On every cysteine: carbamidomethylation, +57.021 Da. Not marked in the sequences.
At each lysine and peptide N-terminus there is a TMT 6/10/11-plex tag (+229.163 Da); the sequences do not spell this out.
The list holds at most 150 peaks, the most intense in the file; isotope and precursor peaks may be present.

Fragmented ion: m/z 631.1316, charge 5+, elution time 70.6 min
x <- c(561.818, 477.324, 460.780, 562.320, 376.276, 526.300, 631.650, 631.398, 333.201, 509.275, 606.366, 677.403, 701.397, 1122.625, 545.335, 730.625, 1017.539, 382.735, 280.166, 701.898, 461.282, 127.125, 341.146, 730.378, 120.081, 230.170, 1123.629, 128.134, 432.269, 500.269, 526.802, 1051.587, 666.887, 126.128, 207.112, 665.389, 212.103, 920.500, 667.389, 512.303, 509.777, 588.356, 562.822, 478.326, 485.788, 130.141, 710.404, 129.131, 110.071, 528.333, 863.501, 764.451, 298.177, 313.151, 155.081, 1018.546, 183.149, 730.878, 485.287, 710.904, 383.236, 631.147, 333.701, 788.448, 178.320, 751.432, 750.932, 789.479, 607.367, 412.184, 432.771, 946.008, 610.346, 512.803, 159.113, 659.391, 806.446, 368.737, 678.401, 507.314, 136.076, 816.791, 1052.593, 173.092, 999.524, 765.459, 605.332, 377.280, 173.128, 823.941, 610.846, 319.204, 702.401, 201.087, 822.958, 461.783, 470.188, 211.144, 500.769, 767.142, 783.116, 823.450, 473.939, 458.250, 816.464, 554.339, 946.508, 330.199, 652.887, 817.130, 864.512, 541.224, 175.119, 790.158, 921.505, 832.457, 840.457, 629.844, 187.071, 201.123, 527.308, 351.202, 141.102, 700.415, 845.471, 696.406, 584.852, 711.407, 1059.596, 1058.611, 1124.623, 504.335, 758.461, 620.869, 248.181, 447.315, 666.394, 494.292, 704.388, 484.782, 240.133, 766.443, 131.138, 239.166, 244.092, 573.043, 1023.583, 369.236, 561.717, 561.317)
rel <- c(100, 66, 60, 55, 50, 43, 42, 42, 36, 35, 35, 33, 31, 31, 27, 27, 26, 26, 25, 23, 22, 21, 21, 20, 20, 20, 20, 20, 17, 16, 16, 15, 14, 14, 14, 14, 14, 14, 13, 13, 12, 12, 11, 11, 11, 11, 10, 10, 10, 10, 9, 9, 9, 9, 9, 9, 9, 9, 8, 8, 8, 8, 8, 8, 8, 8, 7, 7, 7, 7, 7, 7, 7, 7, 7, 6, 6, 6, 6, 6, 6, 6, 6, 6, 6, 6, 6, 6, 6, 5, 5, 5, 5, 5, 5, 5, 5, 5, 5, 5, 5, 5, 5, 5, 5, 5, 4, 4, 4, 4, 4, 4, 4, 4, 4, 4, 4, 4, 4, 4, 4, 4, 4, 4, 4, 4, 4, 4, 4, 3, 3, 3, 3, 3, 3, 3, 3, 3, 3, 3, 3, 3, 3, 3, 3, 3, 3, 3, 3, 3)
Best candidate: LGQHVVGMAPLSVGSLDDEPGGEAETK
Posterior probability: 99%
Mods: only the fixed ones
Formula: C130[13C]8H225N33[15N]2O46S
Calculated monoisotopic mass: 3150.6273 Da
Error: -1.8 ppm
Cleavages seen: 17 of 26
Protein: Elongation factor Ts, mitochondrial (TSFM, P43897)
Protein positions: 256-282
Protein's organism: Homo sapiens
Order taken from the database: L1-Q3, V13-G14, S15-E19, P20-G22
Interpreted peaks: H immonium = 110.07, reporter ion = 126.13, reporter ion = 127.13, reporter ion = 128.13, reporter ion = 129.13, reporter ion = 130.14, reporter ion = 131.14, internal PG = 155.08, internal EA-CO = 173.09, internal LS-CO = 173.13, internal PL-CO = 183.15, internal GE = 187.07, internal EA = 201.09, internal LS = 201.12, internal PL = 211.14, internal PGG = 212.10, whole tag = 230.17, y2++ = 239.17, internal GGE = 244.09, internal PLS-H2O = 280.17, internal PLS = 298.18, y4-H2O++ = 330.20, b4++ = 333.20, b4++ isotope = 333.70, internal EPGG = 341.15, y1 = 376.28, y1 isotope = 377.28, b5++ = 382.74, b5++ isotope = 383.24, internal PGGEA = 412.18, b6++ = 432.27, b6++ isotope = 432.77, b7++ = 460.78, b7++ isotope = 461.28, b7++ 2nd isotope = 461.78, y2 = 477.32, y2 isotope = 478.33, y8-H2O++ = 500.27, y8-H2O++ isotope = 500.77, y8++ = 509.28, y8++ isotope = 509.78, b8++ = 526.30, b8++ isotope = 526.80, b8++ 2nd isotope = 527.31, b3 = 528.33, internal PGGEAE = 541.22, b9++ = 561.82, b9++ isotope = 562.32, b9++ 2nd isotope = 562.82, y3-H2O = 588.36, y3 = 606.37, y3 isotope = 607.37, b10++ = 610.35, b10++ isotope = 610.85, y4-H2O = 659.39, b4 = 665.39, b4 isotope = 666.39, b11++ = 666.89, b11++ isotope = 667.39, y4 = 677.40, y4 isotope = 678.40, b12-H2O++ = 701.40, b12-H2O++ isotope = 701.90, b12-H2O++ 2nd isotope = 702.40, b12++ = 710.40, b12++ isotope = 710.90, b12++ 2nd isotope = 711.41, b13-H2O++ = 750.93, b13-H2O++ isotope = 751.43, b14++ = 788.45, y5 = 806.45, b15-H2O++ = 822.96, y8-H2O = 999.52, y8 = 1017.54, y8 isotope = 1018.55, b8 = 1051.59, b8 isotope = 1052.59, b9 = 1122.63, b9 isotope = 1123.63, b9 2nd isotope = 1124.62

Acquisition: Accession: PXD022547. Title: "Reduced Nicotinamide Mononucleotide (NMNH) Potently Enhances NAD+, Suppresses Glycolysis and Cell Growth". Material from Homo sapiens was analysed. The sample: material: cultured cells. Proteins were proteolysed with trypsin. Note that the data were acquired on Orbitrap Fusion Lumos with HCD fragmentation.